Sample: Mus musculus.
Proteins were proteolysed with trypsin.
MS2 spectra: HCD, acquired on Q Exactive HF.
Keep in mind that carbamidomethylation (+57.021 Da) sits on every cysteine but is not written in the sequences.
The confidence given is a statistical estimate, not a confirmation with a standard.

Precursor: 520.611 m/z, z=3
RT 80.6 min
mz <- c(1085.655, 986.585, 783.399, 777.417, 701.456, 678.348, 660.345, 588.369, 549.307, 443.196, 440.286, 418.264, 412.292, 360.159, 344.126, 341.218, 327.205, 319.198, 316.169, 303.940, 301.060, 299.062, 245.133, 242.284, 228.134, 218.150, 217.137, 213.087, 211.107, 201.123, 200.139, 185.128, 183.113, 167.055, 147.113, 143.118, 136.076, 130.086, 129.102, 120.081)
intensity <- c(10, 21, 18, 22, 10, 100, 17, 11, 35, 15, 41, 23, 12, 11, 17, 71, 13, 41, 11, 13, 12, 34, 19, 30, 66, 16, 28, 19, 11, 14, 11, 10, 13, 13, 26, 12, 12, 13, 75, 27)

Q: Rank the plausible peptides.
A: {"INIVPDMVEMVTAK": "high, 99%"}

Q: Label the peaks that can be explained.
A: 129.10 (y(1)-H2O); 130.09 (y(1)-NH3); 147.11 (y(1)); 200.14 (a(2)); 201.12 (y(2)-NH3); 211.11 (b(2)-NH3); 213.09 (int PD); 218.15 (y(2)); 228.13 (b(2)); 319.20 (y(3)); 327.21 (int NIV); 341.22 (b(3)); 344.13 (int PDM); 360.16 (int MVE); 412.29 (a(4)); 418.26 (y(4)); 440.29 (b(4)); 443.20 (int VPDM); 549.31 (y(5)); 678.35 (y(6)); 777.42 (y(7)); 783.40 (b(7))

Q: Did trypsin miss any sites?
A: Count: 0.